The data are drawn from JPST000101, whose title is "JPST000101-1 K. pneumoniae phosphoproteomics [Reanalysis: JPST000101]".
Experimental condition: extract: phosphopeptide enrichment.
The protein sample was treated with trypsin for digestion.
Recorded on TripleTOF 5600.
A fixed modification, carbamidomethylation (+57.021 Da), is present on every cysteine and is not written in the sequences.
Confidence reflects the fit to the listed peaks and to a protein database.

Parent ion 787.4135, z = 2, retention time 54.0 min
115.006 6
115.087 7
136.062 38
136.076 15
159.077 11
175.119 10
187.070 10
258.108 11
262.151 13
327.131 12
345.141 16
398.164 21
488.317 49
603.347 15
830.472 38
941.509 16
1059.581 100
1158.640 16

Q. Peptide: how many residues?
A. Residues: 15.

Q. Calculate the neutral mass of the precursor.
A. 1572.812 Da, the result of (m/z minus 1.00728) times 2.

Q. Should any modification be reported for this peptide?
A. No, there is none to report.

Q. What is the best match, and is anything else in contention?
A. {"GTADAVTQNLDIISR": "99%"}

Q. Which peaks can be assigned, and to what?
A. y9+ = 1059.58; y4+ = 488.32; y7+ = 830.47; b5-H2O+ = 398.16; y10+ = 1158.64; b4+ = 345.14; y8-NH3+ = 941.51; y5+ = 603.35; y2+ = 262.15; b4-H2O+ = 327.13; internal-ADA = 258.11; b2+ = 159.08; y1+ = 175.12; internal-AD = 187.07